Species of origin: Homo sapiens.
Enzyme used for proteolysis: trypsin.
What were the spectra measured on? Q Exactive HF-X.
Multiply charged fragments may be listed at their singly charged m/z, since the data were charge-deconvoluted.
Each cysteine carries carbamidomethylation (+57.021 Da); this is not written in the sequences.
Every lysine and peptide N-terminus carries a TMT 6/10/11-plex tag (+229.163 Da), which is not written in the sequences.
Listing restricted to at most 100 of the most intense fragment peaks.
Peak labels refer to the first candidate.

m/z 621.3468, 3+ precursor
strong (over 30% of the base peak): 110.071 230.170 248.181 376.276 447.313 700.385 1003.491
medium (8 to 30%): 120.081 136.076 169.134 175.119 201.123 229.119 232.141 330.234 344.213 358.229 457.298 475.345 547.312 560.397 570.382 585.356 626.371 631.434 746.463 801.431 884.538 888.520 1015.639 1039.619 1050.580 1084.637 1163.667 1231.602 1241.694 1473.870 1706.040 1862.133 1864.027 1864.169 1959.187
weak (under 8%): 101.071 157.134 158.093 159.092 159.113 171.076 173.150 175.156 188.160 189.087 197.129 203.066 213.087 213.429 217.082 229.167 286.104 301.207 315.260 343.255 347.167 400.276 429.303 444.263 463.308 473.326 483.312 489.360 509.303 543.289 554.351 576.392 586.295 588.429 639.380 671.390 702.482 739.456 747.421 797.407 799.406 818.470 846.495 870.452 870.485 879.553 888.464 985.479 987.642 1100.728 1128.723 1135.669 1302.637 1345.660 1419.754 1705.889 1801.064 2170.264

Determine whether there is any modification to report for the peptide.
Modifications to report: none.

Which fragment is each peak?
376.276 = y1 +K | 447.313 = y2 +A | 560.397 = y3 +I | 631.434 = y4 +A | 746.463 = y5 +D | 344.213 = b1 +N | 457.298 = b2 +I | 585.356 = b3 +Q | 700.385 = b4 +D | 801.431 = b5 +T | 888.464 = b6 +S | 1003.491 = b7 +D | 1231.602 = b9 +LD | 1302.637 = b10 +A | 870.452 = b6-H2O | 985.479 = b7-H2O | 429.303 = a2 | 101.071 = imm Q | 230.170 = whole tag

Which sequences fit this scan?
1. NIQDTSDLDAIAK: 0.99

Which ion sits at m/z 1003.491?
It is b7 at m/z 1003.491: the first 7 residues (NIQDTSD), charge 1+.

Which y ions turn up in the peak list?
y1, y2, y3, y4 and y5.